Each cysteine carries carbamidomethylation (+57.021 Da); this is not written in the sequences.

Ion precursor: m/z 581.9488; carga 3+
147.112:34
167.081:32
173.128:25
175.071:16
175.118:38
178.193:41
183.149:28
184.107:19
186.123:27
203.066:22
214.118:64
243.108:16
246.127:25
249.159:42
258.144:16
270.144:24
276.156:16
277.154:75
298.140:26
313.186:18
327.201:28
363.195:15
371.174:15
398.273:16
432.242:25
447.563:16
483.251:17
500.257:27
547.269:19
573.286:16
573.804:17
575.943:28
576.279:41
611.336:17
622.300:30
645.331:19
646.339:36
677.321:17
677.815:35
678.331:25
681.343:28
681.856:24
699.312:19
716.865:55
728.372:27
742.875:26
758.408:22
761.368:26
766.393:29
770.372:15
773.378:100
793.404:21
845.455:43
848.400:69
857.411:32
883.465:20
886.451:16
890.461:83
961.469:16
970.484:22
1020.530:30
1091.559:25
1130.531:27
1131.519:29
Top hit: QMLQSEHPFVN[+0.9840]GVEK
Certainty: 99%
Cleavages seen: 9 of 14
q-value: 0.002
Species: Homo sapiens
Observed mass: 1742.825 Da
Assignments: [(147.112, "y1"), (276.156, "y2"), (432.242, "y4"), (547.269, "y5"), (646.339, "y6"), (793.404, "y7"), (890.461, "y8"), (622.300, "y11++"), (742.875, "y13++"), (258.144, "y2-H2O"), (677.321, "y12-H2O++"), (677.815, "y12-NH3++"), (699.312, "b6-H2O"), (575.943, "prec-H2O+++"), (576.279, "prec-NH3+++")]

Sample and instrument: Source organism: Homo sapiens. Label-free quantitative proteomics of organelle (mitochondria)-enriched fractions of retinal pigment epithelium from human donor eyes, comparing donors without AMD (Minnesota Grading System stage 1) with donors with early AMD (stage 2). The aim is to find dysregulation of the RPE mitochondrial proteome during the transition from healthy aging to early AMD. Recorded for this sample: material: retinal pigment epithelium, organelle-enriched fraction; clinical group: early AMD (Minnesota Grading System stage 2). Proteins were cut into peptides with trypsin. The data come from Orbitrap Fusion Lumos.